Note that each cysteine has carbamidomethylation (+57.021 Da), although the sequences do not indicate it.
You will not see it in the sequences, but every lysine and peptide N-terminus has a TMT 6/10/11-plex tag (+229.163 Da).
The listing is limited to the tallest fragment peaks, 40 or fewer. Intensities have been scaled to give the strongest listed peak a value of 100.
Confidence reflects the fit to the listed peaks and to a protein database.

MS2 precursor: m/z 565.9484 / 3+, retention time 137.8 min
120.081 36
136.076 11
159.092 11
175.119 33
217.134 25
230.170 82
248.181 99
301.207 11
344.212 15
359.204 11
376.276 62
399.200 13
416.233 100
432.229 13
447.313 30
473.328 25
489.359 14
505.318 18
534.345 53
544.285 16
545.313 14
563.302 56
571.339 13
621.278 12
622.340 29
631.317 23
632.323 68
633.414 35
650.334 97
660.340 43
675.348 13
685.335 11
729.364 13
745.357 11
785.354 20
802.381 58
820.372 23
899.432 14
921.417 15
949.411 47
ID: ADFSPFGNSQGPSR (prob. 99%)
Modified residues: only the fixed ones; Formula: C71[13C]4H111N20[15N]O24; Intensity explained: 51%; Bond coverage: 10 of 13; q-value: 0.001; From protein: Rab3 GTPase-activating protein non-catalytic subunit (RAB3GAP2, Q9H2M9); Location: 447-460; Protein's organism: Homo sapiens; Measured neutral mass: 1694.823 Da; Stretches of unproven order: P5-F6, Q10-G11, P12-S13
Ion assignments: 175.119 (y1+) | 359.204 (y3+) | 544.285 (y5+) | 631.317 (y6+) | 745.357 (y7+) | 802.381 (y8+) | 301.207 (b1+) | 416.233 (b2+) | 563.302 (b3+) | 650.334 (b4+) | 399.200 (y4-NH3+) | 785.354 (y8-NH3+) | 632.323 (b4-H2O+) | 622.340 (a4+) | 120.081 (immonium F) | 230.170 (tag ion)

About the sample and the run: The sample material stems from Homo sapiens. Experimental condition: material: lung tissue; clinical group: never-smoker lung adenocarcinoma without EGFR or ALK alteration; extract: tryptic peptides, high-pH reversed-phase fraction, global proteome; fraction: 23. Enzyme used for proteolysis: trypsin. Acquisition details: instrument Q Exactive, fragmentation HCD.